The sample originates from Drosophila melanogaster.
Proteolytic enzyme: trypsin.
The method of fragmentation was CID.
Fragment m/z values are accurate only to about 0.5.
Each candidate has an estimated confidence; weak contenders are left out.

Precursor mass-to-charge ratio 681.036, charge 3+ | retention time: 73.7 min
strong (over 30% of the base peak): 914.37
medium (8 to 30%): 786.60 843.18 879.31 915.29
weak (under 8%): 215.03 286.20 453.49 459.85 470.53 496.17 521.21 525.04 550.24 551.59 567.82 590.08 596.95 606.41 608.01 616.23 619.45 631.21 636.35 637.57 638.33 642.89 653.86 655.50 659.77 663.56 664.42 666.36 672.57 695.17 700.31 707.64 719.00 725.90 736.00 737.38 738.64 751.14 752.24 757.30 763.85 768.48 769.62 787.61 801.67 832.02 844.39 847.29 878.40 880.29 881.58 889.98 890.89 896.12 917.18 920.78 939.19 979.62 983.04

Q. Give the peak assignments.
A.
786.60  y14(2+)
843.18  y15(2+) +L
878.40  y16(2+) +A
215.03  b2 +TI
286.20  b3 +A
737.38  b14(2+)
889.98  b17(2+) +HPA
636.35  b7-H2O
914.37  b9 or y17(2+)

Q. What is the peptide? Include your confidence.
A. {"TIAALALLFSTHSFHPAPF": "99%"}

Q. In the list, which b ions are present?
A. b2, b3, b14 and b17.

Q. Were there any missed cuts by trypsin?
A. None were missed.

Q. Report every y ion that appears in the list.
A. y14, y15 and y16.